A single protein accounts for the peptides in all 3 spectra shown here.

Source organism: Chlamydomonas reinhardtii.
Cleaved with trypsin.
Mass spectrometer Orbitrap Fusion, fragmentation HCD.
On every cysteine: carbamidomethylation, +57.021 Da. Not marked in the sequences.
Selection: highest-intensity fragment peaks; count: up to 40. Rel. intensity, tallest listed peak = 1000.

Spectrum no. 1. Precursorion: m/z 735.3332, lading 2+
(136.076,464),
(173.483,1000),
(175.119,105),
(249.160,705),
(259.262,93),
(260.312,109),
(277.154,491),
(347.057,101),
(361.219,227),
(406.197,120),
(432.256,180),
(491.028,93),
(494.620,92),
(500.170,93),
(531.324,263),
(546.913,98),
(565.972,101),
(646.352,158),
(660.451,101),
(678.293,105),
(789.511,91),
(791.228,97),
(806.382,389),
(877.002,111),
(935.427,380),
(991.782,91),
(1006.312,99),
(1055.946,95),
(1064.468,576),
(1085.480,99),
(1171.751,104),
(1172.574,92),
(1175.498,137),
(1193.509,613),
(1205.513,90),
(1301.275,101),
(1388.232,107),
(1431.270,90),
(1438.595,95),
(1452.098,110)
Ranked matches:
- YLEEECDVASVR [0.99]
Peak assignments: 136.076 (Y immonium), 175.119 (y1), 249.160 (a2), 277.154 (b2), 361.219 (y3), 406.197 (b3), 432.256 (y4), 531.324 (y5), 646.352 (y6), 806.382 (y7), 935.427 (y8), 1064.468 (y9), 1175.498 (y10-H2O), 1193.509 (y10)

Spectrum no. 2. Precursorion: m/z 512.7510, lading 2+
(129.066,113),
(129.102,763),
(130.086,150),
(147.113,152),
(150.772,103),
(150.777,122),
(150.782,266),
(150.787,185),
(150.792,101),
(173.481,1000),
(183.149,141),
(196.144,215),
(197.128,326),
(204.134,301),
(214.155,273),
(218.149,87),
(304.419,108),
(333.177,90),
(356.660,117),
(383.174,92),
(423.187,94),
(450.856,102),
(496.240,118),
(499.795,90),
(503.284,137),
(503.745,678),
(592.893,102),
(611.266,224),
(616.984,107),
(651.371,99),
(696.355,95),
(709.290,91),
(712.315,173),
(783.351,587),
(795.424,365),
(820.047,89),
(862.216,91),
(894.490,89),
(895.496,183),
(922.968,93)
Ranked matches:
- QIATDYEGK [0.99]
Peak assignments: 129.102 (y1-H2O), 130.086 (y1-NH3), 147.113 (y1), 204.134 (y2), 214.155 (a2), 333.177 (y3), 356.660 (y6²⁺), 383.174 (y7-H2O²⁺), 496.240 (y4), 503.745 (parent-H2O²⁺), 611.266 (y5), 712.315 (y6), 783.351 (y7)

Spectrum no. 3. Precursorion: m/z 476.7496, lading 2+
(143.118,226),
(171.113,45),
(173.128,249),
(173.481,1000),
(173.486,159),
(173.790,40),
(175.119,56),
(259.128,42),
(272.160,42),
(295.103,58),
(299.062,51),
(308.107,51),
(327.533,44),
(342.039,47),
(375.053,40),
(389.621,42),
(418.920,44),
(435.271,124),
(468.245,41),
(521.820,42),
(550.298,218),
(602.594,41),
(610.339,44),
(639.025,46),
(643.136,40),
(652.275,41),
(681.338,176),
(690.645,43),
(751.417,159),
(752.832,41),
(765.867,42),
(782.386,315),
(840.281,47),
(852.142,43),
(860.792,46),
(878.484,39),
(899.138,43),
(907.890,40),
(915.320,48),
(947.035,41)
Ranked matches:
- GLTMDFIR [0.99]
Peak assignments: 143.118 (a2), 171.113 (b2), 175.119 (y1), 272.160 (b3), 435.271 (y3), 550.298 (y4), 681.338 (y5), 782.386 (y6)

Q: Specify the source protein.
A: Hypoxanthine phosphoribosyltransferase (CHLRE_17g708100v5, A8IR93).

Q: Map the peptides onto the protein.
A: QIATDYEGK (53-61), GLTMDFIR (89-96), YLEEECDVASVR (145-156).

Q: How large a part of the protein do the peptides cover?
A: The covered part amounts to 29 of 228 residues (13%).